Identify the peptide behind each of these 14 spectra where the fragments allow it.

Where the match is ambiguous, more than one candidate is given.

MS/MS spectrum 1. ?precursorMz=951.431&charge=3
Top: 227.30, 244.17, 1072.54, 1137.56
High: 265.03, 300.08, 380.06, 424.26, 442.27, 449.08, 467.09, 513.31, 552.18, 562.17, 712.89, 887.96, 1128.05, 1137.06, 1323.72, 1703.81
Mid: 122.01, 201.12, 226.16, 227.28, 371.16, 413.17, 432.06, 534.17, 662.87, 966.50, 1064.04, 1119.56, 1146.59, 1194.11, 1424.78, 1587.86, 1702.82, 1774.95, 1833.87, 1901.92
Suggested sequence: C(+45.99)DDSIEPDSAWYTPLRPC(+45.99)VVAPTPK
ID confidence: 0.99
Competing matches: -
Share of listed intensity explained: 59%
Assigned peaks:
mz,ion
122.01,a1+
201.12,SI internal
226.16,y2-H2O+
244.17,y2+
265.03,b2+
371.16,PDSA internal
380.06,b3+
424.26,y4-H2O+
442.27,y4+
449.08,b4-H2O+
467.09,b4+
513.31,y5+
562.17,b5-H2O+
712.89,y13++
966.50,y17++
1072.54,y19++
1128.05,y20-H2O++
1137.06,y20++
1323.72,y12+
1424.78,y13+
1587.86,y14+

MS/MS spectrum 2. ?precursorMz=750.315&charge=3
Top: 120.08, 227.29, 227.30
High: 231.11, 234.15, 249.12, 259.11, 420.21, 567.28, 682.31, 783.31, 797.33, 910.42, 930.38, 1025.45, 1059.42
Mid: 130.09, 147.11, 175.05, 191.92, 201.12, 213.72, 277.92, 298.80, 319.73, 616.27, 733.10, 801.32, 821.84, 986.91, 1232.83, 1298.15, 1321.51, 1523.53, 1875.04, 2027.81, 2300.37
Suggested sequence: EFGSDHQFEFDLDDFGESK
ID confidence: 0.99
Competing matches: -
Share of listed intensity explained: 60%
Assigned peaks:
mz,ion
120.08,imm F
130.09,y1-NH3+
147.11,y1+
234.15,y2+
249.12,a2+
259.11,b2-H2O+
420.21,y4+
567.28,y5+
682.31,y6+
783.31,b7-H2O+
797.33,y7+
801.32,b7+
910.42,y8+
930.38,b8-H2O+
986.91,y17++
1025.45,y9+
1059.42,b9-H2O+
1321.51,b11-H2O+

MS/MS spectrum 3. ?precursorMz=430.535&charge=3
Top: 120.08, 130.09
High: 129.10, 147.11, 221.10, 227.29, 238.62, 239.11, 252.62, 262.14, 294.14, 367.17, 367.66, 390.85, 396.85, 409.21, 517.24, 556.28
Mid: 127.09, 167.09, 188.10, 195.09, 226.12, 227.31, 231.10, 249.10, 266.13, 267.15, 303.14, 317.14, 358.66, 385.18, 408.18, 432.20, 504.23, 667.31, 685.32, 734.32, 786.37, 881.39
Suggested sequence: THQHTEFFDK
ID confidence: 0.99
Competing matches: -
Share of listed intensity explained: 78%
Assigned peaks:
mz,ion
120.08,imm F
129.10,y1-H2O+
130.09,y1-NH3+
147.11,y1+
221.10,b2-H2O+
231.10,TE internal
239.11,b2+
252.62,b4++
262.14,y2+
266.13,HQ internal
294.14,b5-H2O++
303.14,b5++
358.66,b6-H2O++
367.17,b3+
367.66,b6++
385.18,y6-NH3++
396.85,y9+++
409.21,y3+
432.20,b7-H2O++
504.23,b4+
517.24,y8-H2O++
556.28,y4+
667.31,y5-H2O+
685.32,y5+
734.32,b6+
786.37,y6+
881.39,b7+

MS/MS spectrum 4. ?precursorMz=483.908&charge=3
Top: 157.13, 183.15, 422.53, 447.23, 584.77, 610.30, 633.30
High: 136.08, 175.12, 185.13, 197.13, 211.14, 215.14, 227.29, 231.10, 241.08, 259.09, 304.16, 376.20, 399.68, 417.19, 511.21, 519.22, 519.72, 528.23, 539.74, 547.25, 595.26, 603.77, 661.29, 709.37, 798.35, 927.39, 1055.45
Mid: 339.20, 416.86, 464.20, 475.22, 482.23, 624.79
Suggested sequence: LAPIQEHNNEER
ID confidence: 0.99
Competing matches: -
Share of listed intensity explained: 61%
Assigned peaks:
mz,ion
157.13,a2+
175.12,y1+
183.15,PI-CO internal
185.13,b2+
211.14,PI internal
231.10,EE-CO internal
241.08,EE-H2O internal
259.09,EE internal
304.16,y2+
339.20,PIQ internal
399.68,y6++
422.53,y10+++
464.20,y7++
519.22,y8-H2O++
519.72,y8-NH3++
528.23,y8++
547.25,y4+
584.77,y9++
624.79,y10-NH3++
633.30,y10++
661.29,y5+
798.35,y6+
927.39,y7+
1055.45,y8+

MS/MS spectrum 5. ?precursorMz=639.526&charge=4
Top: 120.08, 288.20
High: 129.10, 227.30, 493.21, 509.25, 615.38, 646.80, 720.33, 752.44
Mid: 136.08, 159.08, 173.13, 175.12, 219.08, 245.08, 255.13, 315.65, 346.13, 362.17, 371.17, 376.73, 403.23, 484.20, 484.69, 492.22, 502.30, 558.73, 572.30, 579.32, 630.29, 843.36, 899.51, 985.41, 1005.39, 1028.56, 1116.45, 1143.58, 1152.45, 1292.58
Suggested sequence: KNEHMTEDMFC(+45.99)DEFHLVDLR
ID confidence: 0.99
Competing matches: -
Share of listed intensity explained: 79%; Protein match: GDP-mannose 3,5-epimerase (At5g28840, Q93VR3); Position in protein: 61-80
Assigned peaks:
mz,ion
120.08,imm F
175.12,y1+
245.08,ED internal
255.13,b4++
288.20,y2+
346.13,TED internal
362.17,b6-H2O++
371.17,b6++
376.73,y6++
403.23,y3+
484.20,b8-H2O++
484.69,b8-NH3++
492.22,b4-NH3+
493.21,b8++
502.30,y4+
509.25,b4+
558.73,b9++
572.30,y9++
615.38,y5+
646.80,y10++
720.33,y11++
752.44,y6+
843.36,y13++
899.51,y7+
985.41,b8+
1028.56,y8+
1116.45,b9+
1143.58,y9+
1292.58,y10+

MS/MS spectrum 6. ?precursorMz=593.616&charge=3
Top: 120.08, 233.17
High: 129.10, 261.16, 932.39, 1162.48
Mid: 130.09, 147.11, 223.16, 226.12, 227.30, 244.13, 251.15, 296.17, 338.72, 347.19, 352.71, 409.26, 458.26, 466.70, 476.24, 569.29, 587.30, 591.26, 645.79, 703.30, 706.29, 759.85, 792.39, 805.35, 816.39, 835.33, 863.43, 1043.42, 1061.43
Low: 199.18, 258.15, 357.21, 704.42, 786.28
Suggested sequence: FLLDKTEPEDDEAEK
ID confidence: 0.99
Competing matches: -
Share of listed intensity explained: 83%
Assigned peaks:
mz,ion
120.08,imm F
129.10,y1-H2O+
130.09,y1-NH3+
147.11,y1+
233.17,a2+
244.13,DK internal
258.15,y2-H2O+
261.16,b2+
347.19,y3+
357.21,LDK internal
458.26,LDKT internal
466.70,y8++
476.24,y4+
591.26,y5+
645.79,y11++
703.30,y12++
706.29,y6+
759.85,y13++
816.39,y14++
835.33,y7+
932.39,y8+
1043.42,y9-H2O+
1061.43,y9+
1162.48,y10+

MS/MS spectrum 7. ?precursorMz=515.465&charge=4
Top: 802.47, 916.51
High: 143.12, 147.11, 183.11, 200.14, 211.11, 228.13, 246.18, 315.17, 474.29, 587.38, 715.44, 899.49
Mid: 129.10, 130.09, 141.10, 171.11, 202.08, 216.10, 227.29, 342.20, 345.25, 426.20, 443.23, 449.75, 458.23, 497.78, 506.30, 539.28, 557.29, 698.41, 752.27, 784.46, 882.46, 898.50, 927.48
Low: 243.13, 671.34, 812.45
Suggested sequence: AVASNLHFDHQC(+45.99)QHC(+45.99)EK
ID confidence: 0.90
Competing matches: -
Share of listed intensity explained: 18%
Assigned peaks:
mz,ion
129.10,y1-H2O+
130.09,y1-NH3+
143.12,a2+
147.11,y1+
171.11,b2+
426.20,b5-NH3+
443.23,b5+
539.28,b6-NH3+
752.27,y11++

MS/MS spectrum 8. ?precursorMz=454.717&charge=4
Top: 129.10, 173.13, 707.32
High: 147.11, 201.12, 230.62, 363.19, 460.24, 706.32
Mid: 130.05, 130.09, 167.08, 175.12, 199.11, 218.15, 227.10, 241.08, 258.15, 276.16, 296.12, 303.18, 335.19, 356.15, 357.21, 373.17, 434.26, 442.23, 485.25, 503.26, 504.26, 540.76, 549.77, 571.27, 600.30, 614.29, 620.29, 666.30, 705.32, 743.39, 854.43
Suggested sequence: KVEEEKPEEEEPSEK
ID confidence: 0.99
Competing matches: -
Share of listed intensity explained: 41%
Assigned peaks:
mz,ion
129.10,y1-H2O+
130.09,y1-NH3+
147.11,y1+
230.62,y4++
258.15,y2-H2O+
276.16,y2+
356.15,PEE internal
357.21,b3+
363.19,y3+
442.23,y4-H2O+
460.24,y4+
485.25,b8++
540.76,b9-H2O++
549.77,b9++
571.27,y5-H2O+
614.29,b10++
743.39,b6+

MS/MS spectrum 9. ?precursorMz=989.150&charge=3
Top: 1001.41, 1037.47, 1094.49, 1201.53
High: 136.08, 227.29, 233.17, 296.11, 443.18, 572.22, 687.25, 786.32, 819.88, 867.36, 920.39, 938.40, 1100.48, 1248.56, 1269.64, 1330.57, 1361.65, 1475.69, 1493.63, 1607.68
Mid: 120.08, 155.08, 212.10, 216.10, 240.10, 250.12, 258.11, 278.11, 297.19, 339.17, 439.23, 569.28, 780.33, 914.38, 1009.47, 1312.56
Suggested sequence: FIQDVETYLSQSGLDPNSALAFHQER
ID confidence: 0.60
Competing matches: -
Assigned peaks:
mz,ion
120.08,imm F
136.08,imm Y
233.17,a2+
569.28,y4+
1269.64,y11+

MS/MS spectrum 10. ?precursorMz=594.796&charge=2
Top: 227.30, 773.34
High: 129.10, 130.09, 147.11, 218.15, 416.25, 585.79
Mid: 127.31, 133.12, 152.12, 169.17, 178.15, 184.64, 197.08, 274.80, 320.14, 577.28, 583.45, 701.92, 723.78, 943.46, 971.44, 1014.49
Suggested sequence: QRETEEPTAK
ID confidence: 0.90
Competing matches: -
Share of listed intensity explained: 48%
Assigned peaks:
mz,ion
129.10,y1-H2O+
130.09,y1-NH3+
147.11,y1+
218.15,y2+
416.25,y4+
585.79,parent-H2O++
773.34,b6+
971.44,b8+

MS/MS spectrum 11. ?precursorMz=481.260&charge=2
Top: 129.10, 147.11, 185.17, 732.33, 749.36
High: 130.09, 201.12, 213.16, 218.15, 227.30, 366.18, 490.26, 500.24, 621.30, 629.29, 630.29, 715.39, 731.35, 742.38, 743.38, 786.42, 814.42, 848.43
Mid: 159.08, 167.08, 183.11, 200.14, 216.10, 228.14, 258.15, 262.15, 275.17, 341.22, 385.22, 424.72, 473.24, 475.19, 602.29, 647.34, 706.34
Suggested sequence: IVQMSQQK
ID confidence: 0.99
Competing matches: -
Share of listed intensity explained: 65%
Assigned peaks:
mz,ion
129.10,y1-H2O+
130.09,y1-NH3+
147.11,y1+
185.17,a2+
200.14,VQ-CO internal
213.16,b2+
216.10,SQ internal
228.14,VQ internal
258.15,y2-NH3+
275.17,y2+
341.22,b3+
366.18,y6-H2O++
385.22,y3-H2O+
424.72,y7++
473.24,y4-NH3+
475.19,QMSQ internal
490.26,y4+
621.30,y5+
731.35,y6-H2O+
732.33,y6-NH3+
749.36,y6+
848.43,y7+

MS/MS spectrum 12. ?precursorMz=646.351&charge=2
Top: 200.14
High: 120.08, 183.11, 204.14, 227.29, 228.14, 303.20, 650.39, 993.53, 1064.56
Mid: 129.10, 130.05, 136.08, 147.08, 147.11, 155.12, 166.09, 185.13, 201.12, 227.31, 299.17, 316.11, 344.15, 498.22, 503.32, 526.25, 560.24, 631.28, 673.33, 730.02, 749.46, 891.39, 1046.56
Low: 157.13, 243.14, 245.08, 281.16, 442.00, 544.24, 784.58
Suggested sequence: NLADEVFSIVGK
ID confidence: 0.99
Competing matches: -
Share of listed intensity explained: 74%
Assigned peaks:
mz,ion
120.08,imm F
129.10,y1-H2O+
147.11,y1+
157.13,LA-CO internal
183.11,SI-H2O internal
185.13,LA internal
200.14,a2+
201.12,SI internal
204.14,y2+
228.14,b2+
245.08,DE internal
281.16,b3-H2O+
299.17,b3+
303.20,y3+
316.11,ADE internal
344.15,DEV internal
503.32,y5+
650.39,y6+
749.46,y7+
993.53,y9+
1046.56,y10-H2O+
1064.56,y10+

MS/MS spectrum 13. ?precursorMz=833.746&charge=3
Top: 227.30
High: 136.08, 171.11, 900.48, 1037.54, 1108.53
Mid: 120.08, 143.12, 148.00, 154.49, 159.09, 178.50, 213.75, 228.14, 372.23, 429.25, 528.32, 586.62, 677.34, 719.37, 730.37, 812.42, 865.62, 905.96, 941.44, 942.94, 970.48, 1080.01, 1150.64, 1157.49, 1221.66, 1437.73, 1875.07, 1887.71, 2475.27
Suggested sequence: LGIGGYEWWSEALHGISDVGPGAK
ID confidence: 0.99
Competing matches: -
Share of listed intensity explained: 51%
Assigned peaks:
mz,ion
136.08,imm Y
143.12,a2+
159.09,imm W
171.11,b2+
228.14,GIG internal
372.23,y4+
429.25,y5+
528.32,y6+
719.37,y15++
730.37,y8+
812.42,y16++
900.48,y10+
1037.54,y11+
1080.01,y20++
1108.53,y21++
1150.64,y12+
1221.66,y13+
1437.73,y15+

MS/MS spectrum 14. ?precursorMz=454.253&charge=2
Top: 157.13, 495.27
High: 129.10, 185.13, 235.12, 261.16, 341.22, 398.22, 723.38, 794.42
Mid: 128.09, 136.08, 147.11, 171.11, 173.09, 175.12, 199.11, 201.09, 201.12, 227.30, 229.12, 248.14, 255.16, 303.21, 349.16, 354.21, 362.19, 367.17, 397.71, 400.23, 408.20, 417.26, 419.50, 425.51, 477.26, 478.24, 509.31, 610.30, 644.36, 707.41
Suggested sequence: LALDPHNK
ID confidence: 0.99
Competing matches: -
Share of listed intensity explained: 70%
Assigned peaks:
mz,ion
129.10,y1-H2O+
147.11,y1+
157.13,a2+
185.13,b2+
201.12,LD-CO internal
229.12,LD internal
235.12,PH internal
248.14,y4++
261.16,y2+
349.16,PHN internal
362.19,y6++
397.71,y7++
398.22,y3+
477.26,y4-H2O+
478.24,y4-NH3+
495.27,y4+
610.30,y5+
723.38,y6+
794.42,y7+

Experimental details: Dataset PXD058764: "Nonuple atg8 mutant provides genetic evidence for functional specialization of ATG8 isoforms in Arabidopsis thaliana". The biological material was derived from Arabidopsis thaliana. Recorded for this sample: strain: Col-0; material: seedlings, 7-day-old; extract: streptavidin pull-down of biotinylated proteins, on-bead trypsin digest. Proteins were digested with trypsin. Data were collected with HCD fragmentation on Orbitrap Exploris 480.